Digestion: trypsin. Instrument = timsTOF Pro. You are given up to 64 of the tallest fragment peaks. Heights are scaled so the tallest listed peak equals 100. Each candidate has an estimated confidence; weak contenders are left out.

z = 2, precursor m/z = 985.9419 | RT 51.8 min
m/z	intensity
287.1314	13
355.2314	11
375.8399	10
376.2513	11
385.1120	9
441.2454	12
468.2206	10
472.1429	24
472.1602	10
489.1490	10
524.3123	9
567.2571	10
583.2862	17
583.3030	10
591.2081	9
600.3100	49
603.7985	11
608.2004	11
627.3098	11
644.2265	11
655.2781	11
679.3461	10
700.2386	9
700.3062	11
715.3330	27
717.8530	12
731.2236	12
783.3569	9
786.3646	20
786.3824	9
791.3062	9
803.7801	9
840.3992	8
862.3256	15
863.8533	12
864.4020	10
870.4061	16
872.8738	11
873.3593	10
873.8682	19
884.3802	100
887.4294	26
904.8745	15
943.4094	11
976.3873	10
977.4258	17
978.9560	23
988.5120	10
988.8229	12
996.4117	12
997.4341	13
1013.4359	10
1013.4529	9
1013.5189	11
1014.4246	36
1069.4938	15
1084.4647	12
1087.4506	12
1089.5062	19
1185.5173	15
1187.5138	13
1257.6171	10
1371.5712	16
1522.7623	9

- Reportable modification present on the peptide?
  The answer is yes: carbamidomethylation on C12.

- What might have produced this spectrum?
  1. LIQNMDATAEPC(+57.02)ADFFK | high

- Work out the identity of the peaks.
  441.2454 → y3 +FFK
627.3098 → y5 +AD
884.3802 → y7 +PC(+57.02)
1013.4359 → y8 +E
1084.4647 → y9 +A
1185.5173 → y10 +T
1371.5712 → y12 +DA
872.8738 → y15²⁺ +QNM
355.2314 → b3 +LIQ
600.3100 → b5 +NM
715.3330 → b6 +D
786.3824 → b7 +A
887.4294 → b8 +T
996.4117 → y8-NH3
863.8533 → y15-H2O²⁺
583.2862 → b5-NH3
870.4061 → b8-NH3
1069.4938 → b10-H2O
977.4258 → precursor-NH3²⁺

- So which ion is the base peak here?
  The ion y7 gives the peak at m/z 884.3802; it corresponds to the last 7 residues (PCADFFK), charge 1+.

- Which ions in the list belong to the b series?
  b3, b5, b6, b7 and b8.

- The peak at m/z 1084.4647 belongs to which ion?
  What appears at m/z 1084.4647 is y9, namely the last 9 residues (AEPCADFFK), charge 1+.